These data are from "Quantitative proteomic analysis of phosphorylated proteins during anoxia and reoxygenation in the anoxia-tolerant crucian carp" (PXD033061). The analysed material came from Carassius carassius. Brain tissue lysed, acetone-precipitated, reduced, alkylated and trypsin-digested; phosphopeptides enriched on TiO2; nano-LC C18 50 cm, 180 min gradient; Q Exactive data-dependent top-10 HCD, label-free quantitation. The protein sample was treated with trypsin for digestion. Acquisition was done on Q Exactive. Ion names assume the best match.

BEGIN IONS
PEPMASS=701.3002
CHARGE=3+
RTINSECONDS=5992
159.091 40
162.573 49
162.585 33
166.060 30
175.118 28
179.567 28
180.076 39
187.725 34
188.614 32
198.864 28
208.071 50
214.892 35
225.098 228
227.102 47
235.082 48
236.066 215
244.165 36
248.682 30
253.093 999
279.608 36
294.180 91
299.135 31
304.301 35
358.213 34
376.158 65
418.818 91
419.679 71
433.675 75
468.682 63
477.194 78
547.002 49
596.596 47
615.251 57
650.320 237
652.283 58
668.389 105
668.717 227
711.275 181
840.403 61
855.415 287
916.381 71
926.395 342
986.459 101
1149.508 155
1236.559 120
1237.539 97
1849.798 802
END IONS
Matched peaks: y2 294.18 | y6 855.42 | y7 986.46 | y8 1149.51 | y9 1236.56 | y14 1849.80 | b2 253.09 | b7++ 433.68 | b8++ 477.19 | y14-H2O++ 916.38 | b2-H2O 235.08 | b6-H2O 711.28 | a2 225.10 | internal PE 227.10 | imm(W) 159.09
Possible peptides: {"DHPESYHSYMWNNFFK": 0.90}
PTMs: none; Elemental formula: C98H124N24O27S; Theoretical neutral mass: 2100.8788 Da; Mass error: -0.0 ppm; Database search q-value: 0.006; Measured neutral mass: 2100.879 Da